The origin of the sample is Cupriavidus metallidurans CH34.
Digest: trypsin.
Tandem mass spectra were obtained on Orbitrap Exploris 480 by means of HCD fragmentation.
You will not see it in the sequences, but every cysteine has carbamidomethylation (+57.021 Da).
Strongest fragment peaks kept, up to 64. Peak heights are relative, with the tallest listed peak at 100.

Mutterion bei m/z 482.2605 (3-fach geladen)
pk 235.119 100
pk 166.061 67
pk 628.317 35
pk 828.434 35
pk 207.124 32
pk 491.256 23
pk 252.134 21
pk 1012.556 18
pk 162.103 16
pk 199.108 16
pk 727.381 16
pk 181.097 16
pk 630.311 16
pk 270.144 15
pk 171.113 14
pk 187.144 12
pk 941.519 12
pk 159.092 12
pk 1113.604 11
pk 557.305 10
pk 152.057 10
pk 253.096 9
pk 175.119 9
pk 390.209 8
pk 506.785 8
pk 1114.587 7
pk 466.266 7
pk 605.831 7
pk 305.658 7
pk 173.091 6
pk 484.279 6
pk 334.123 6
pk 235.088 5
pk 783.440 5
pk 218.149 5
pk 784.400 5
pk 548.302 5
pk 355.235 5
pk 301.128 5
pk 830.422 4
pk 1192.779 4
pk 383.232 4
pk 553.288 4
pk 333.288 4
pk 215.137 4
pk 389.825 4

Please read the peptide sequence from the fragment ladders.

From precursor m/z 482.2605 and charge 3+, the neutral mass comes to 1443.760 Da.

y ions: C-terminus first, starting mass water plus a proton (19.018):
y1 175.119: +156.101 = R
y3 390.209: +215.090 = a gap that could be N + T, or Q + S
y4 491.256: +101.047 = T
y5 628.317: +137.061 = H
y6 727.381: +99.064 = V
y7 828.434: +101.053 = T
y8 941.519: +113.085 = L/I
y9 1012.556: +71.037 = A
y10 1113.604: +101.048 = T
From the final y ion to the full peptide (MH+): 331.16 = a stretch of undetermined residues

Combined: [331.16]TALTVHT[215.090]R. These steps give only the mass of each gap. L is written for L/I.

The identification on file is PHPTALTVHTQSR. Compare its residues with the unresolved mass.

PHP accounts for the 331.16 gap (calc. 331.164).
QS accounts for the 215.090 gap (calc. 215.091).
Whole peptide: calculated 1443.758 Da, measured 1443.760.

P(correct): 99%
Labelled peaks:
171.11	int. PT-CO
173.09	int. TA
175.12	y1
181.10	int. PT-H2O
187.14	int. LT-CO
199.11	int. PT
207.12	a2
215.14	int. LT
235.12	b2
252.13	int. PTA-H2O
270.14	int. PTA
305.66	y5-H2O 2+
383.23	int. PTAL
390.21	y3
484.28	int. PTALT
491.26	y4
506.79	y9 2+
548.30	y10-H2O 2+
557.31	y10 2+
605.83	y11 2+
628.32	y5
727.38	y6
828.43	y7
941.52	y8
1012.56	y9
1113.60	y10